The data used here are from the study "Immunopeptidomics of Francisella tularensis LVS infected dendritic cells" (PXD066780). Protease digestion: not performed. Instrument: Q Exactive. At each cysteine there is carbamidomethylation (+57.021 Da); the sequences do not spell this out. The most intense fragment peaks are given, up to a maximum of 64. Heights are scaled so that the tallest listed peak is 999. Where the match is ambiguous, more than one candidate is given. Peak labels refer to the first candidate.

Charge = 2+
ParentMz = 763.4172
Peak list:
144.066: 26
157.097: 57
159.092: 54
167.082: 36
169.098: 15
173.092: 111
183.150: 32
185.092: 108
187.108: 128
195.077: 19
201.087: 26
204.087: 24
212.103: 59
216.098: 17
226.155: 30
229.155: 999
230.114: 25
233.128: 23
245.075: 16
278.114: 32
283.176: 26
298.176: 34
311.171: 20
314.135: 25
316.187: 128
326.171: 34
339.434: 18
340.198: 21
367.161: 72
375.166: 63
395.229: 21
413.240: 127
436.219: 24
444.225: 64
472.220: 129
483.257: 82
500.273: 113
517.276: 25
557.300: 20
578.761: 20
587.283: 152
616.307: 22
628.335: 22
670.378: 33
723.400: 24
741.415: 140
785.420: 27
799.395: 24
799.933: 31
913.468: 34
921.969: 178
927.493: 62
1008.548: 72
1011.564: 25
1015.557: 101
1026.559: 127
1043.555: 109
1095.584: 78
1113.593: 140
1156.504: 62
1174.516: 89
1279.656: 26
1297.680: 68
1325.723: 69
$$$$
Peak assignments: internal-SP-CO at 157.097, immonium W at 159.092, internal-SP-H2O at 167.082, b2+ at 169.098, internal-SP at 185.092, internal-VS at 187.108, internal-PK at 226.155, y2+ at 229.155, y3-H2O+ at 298.176, y3+ at 316.187, y4-H2O+ at 395.229, y4+ at 413.240, y5+ at 500.273, b10++ at 557.300, b6+ at 628.335, internal-PKETTI at 670.378, b7-H2O+ at 723.400, b7+ at 741.415, y7+ at 785.420, b8+ at 927.493, b9-H2O+ at 1008.548, b9+ at 1026.559, b10-H2O+ at 1095.584, b10+ at 1113.593, b12+ at 1297.680
Ranking:
- APKETTIWVSPSPI - 99%
Monoisotopic mass: 1524.8188 Da
Neutral mass: 1524.820 Da
Order not fixed by the main ion series: A1-P2, K3-T6, P13-I14